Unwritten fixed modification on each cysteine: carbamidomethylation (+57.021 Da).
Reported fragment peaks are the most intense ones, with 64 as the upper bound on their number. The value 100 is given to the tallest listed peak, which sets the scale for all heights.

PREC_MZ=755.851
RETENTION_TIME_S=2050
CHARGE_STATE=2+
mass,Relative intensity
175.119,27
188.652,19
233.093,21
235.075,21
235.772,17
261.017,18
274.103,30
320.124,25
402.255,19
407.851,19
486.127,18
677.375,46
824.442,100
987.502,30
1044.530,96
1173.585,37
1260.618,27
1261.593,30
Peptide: YSSEGYFFQNIR
Chance of being right: 99%
Modified residues: none
Explained intensity: 73%
Backbone bonds with an ion: 7 of 11
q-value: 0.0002
Observed mass: 1509.687 Da
Annotation: 175.119 is y1 +R, 677.375 is y5, 824.442 is y6 +F, 987.502 is y7 +Y, 1044.530 is y8 +G, 1173.585 is y9 +E, 1260.618 is y10 +S, 233.093 is b2-H2O, 320.124 is b3-H2O, 274.103 is int SEG

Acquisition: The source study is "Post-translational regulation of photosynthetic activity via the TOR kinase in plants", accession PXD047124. The sample comes from Nicotiana benthamiana. The sample: material: leaf; treatment: biotin labelling; extract: streptavidin enrichment of biotinylated proteins. The enzyme used for digestion was trypsin. Note that the data were acquired on Q Exactive with HCD fragmentation.